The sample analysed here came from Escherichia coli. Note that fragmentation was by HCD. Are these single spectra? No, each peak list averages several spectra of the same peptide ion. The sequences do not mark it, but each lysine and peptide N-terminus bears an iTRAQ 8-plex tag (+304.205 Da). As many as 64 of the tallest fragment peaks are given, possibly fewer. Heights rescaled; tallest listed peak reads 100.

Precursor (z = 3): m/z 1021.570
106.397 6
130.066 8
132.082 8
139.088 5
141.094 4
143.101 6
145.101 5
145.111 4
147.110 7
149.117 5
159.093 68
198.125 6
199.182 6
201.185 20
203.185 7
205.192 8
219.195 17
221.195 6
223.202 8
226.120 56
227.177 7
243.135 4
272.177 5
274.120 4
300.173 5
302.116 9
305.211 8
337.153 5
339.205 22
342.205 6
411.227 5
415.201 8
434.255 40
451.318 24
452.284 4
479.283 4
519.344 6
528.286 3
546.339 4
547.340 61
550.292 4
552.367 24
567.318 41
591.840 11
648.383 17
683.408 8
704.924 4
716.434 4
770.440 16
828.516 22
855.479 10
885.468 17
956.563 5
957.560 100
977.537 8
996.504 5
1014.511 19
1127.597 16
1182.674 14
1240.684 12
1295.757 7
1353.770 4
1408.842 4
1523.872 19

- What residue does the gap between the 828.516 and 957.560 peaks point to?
  A difference of 129.044 is observed; it matches glutamate (E), residue mass 129.043.

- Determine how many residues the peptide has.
  21 residues long.

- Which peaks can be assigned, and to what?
  451.318 y1 +K | 552.367 y2 +T | 683.408 y3 +M | 342.205 y3^2+ | 770.440 y4 +S | 885.468 y5 +D | 1014.511 y6 +E | 1127.597 y7 +L | 1240.684 y8 +L | 1353.770 y9 +L | 434.255 b1 +E | 547.340 b2 +I | 828.516 b5 +PAL | 957.560 b6 +E | 1182.674 b8 +PQ | 1295.757 b9 +L | 1408.842 b10 +L | 1523.872 b11 +D | 996.504 y6-H2O | 519.344 a2 | 198.125 int(PQ-CO) | 199.182 int(LL-CO) | 226.120 int(PQ) | 227.177 int(LL) | 243.135 int(LE) | 272.177 int(WL-CO) | 274.120 int(DW-CO) | 300.173 int(WL) | 302.116 int(DW) | 339.205 int(PQL) | 411.227 int(PALE) | 415.201 int(LDW) | 452.284 int(PQLL) | 528.286 int(LLDW) | 567.318 int(PQLLD) | 159.093 immonium W | 305.211 intact tag

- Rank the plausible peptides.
  1) EIPALEPQLLDWLLLEDSMTK: very high, 99%

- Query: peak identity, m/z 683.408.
  The identity of the m/z 683.408 peak is y3: the last 3 residues (MTK), charge 1+.

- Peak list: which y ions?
  y1, y2, y3, y4, y5, y6, y7, y8 and y9.

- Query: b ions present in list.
  b1, b2, b5, b6, b8, b9, b10 and b11.